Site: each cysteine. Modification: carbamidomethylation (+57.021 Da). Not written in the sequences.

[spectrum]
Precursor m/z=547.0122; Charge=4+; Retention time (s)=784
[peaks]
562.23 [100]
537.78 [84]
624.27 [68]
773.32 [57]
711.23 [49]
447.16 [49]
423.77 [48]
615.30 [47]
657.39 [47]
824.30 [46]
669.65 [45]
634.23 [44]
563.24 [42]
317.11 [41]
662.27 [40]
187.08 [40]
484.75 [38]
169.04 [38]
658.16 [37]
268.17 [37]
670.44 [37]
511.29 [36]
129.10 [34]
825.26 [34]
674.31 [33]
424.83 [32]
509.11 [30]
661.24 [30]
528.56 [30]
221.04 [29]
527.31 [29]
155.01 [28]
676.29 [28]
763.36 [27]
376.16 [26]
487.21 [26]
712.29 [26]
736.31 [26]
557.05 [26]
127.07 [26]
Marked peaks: none made
Suggested sequence: none found

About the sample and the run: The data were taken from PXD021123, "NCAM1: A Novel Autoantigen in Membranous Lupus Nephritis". Source species: Homo sapiens. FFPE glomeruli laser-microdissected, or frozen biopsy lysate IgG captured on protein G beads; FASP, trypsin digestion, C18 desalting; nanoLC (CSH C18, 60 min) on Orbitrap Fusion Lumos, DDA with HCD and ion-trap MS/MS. Recorded for this sample: material: frozen kidney biopsy tissue; extract: IgG co-immunoprecipitation (protein G beads). Enzymatic digestion was performed using trypsin. The experiment used Orbitrap Fusion Lumos as its mass spectrometer. The fragment scans are low resolution (about ±0.5 m/z).